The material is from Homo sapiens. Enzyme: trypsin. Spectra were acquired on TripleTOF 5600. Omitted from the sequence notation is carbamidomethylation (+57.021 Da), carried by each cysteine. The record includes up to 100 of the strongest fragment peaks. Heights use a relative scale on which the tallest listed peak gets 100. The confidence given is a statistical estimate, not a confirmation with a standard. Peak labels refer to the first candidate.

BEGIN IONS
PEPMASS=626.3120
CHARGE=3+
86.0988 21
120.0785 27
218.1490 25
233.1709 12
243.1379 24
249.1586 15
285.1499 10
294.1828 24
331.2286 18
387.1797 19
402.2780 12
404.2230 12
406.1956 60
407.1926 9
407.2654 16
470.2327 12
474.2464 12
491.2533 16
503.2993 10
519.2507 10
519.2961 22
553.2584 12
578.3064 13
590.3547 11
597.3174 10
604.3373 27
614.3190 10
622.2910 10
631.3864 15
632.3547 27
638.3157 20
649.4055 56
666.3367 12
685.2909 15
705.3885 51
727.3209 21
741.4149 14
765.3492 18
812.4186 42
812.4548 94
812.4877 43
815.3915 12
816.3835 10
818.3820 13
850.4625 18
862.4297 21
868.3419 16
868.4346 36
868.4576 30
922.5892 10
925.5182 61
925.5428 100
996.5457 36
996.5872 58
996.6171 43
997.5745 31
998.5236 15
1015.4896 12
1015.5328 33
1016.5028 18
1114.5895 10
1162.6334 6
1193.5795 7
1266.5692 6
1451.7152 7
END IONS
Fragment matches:
- imm. L/I, 86.0988
- imm. F, 120.0785
- y2, 218.1490
- y3, 331.2286
- y4, 402.2780
- y6, 604.3373
- b7-H2O, 614.3190
- y7, 705.3885
- b9, 862.4297
- y8, 868.4346
- y9, 1015.4896
- y10, 1114.5895
Top candidate: SSSGILSMVFYTDSAIAK
Certainty: 90%
Other contenders: none
Mods: none | Theoretical neutral mass: 1875.9288 Da | Precursor mass error: -7.8 ppm | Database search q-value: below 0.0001 | Protein's organism: Homo sapiens